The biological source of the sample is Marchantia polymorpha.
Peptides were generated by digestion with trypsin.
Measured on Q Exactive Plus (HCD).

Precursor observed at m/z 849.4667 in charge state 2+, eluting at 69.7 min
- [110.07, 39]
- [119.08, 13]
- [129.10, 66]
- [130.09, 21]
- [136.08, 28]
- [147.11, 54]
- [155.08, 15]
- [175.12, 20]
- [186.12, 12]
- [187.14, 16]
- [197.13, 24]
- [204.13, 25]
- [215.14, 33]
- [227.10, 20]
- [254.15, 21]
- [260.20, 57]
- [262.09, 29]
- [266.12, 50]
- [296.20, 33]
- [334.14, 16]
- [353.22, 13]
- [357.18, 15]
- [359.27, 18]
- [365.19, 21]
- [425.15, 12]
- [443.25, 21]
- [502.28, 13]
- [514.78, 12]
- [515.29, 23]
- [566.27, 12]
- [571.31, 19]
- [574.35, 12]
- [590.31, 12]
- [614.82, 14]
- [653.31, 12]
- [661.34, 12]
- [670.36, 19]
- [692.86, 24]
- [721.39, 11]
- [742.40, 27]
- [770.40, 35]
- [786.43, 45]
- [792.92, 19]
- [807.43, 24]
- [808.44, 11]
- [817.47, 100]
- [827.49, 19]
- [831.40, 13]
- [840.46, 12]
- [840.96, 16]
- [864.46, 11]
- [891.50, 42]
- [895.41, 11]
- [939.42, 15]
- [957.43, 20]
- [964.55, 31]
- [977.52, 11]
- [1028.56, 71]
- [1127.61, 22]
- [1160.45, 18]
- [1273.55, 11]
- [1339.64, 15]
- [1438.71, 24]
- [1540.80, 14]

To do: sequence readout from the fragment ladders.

The precursor m/z of 849.4667 at charge 2+ translates to a neutral mass of 1696.919 Da.

y ladder as read from the C-terminus, with water plus a proton (19.018) as the base:
y1 147.11: +128.09 = K
y2 260.20: +113.09 = L/I
y3 359.27: +99.07 = V
y5 574.35: +215.08 = maybe N + T, or Q + S; order not shown
y6 721.39: +147.04 = M(+15.99)
y8 891.50: +170.11 = maybe A + V, or G + L/I; order not shown
y9 1028.56: +137.06 = H
y10 1127.61: +99.05 = V
MH+ - last y ion: 570.32 = residues left unassigned

With a proton (1.007) as the starting point, the b ladder from the N-terminus reads:
b2 215.14: +214.13 = maybe L/I + T; order not shown
b4 443.25: +228.11 = maybe D + L/I, or E + V, or M + P; order not shown
b5 571.31: +128.06 = Q
b7 807.43: +236.12 = maybe H + V; order not shown
b8 864.46: +57.03 = G

Given the precursor mass, the b ion at 864.46 and the y ion at 721.39 break bonds that are 113.08 apart: L/I

Partial sequence: (214.13 Da)(228.11 Da)QVHGLM[Oxidation](215.08 Da)VLK. L is written for L/I.

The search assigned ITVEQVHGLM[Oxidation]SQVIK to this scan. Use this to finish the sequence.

214.13: IT, 214.132 by calculation
228.11: VE, 228.111 by calculation
215.08: SQ, 215.091 by calculation
Its calculated mass is 1696.918 Da, and the precursor gives 1696.919.

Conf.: near certain, 99%
Peaks accounted for:
mz,ion
110.07,imm H
129.10,y1-18
130.09,y1-17
147.11,y1
187.14,a2
197.13,b2-18
215.14,b2
260.20,y2
296.20,b3-18
357.18,internal VEQ
359.27,y3
365.19,internal QVH
443.25,b4
514.78,y9(2+)
571.31,b5
574.35,y5
661.34,b12-18(2+)
692.86,y12(2+)
721.39,y6
742.40,y13(2+)
792.92,y14(2+)
807.43,b7
827.49,y8-64
840.46,p-18(2+)
840.96,p-17(2+)
864.46,b8
891.50,y8
964.55,y9-64
1028.56,y9
1127.61,y10